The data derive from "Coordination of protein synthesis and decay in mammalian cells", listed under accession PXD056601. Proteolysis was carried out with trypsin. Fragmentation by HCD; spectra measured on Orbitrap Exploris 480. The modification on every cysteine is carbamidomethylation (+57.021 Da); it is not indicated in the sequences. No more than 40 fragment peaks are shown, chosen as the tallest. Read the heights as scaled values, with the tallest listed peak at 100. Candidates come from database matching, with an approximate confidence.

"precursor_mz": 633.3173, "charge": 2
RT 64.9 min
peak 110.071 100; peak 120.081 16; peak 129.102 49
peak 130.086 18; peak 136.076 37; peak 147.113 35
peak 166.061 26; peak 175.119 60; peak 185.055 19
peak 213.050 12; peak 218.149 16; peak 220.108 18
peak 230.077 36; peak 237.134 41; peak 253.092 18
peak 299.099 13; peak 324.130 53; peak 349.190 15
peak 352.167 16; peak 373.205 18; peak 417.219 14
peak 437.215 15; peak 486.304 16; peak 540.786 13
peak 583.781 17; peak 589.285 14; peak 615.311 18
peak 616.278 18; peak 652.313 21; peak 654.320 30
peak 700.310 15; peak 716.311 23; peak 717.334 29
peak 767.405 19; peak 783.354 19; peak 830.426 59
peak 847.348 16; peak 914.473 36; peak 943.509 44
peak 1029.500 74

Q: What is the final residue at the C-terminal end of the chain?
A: Residue: arginine (R).

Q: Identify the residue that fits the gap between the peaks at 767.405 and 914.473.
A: The distance between the peaks is 147.068, which fits the residue mass of phenylalanine (F), 147.068.

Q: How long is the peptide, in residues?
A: Residues: 11.

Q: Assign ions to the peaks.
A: y1 = 175.119, y6 = 654.320, y7 = 767.405, y8 = 914.473, y9 = 1029.500, y10 2+ = 583.781, b2 = 237.134, imm. H = 110.071, imm. F = 120.081, imm. Y = 136.076

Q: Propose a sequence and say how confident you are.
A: VHDFIAYSSAR [confident, 99%]

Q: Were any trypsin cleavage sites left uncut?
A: No missed sites.

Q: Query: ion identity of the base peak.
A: mz=110.071; ion=imm. H; description=the immonium ion of histidine

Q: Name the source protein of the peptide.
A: Inhibitor of nuclear factor kappa-B kinase-interacting protein (Ikbip, Q9DBZ1), residues 345 to 355.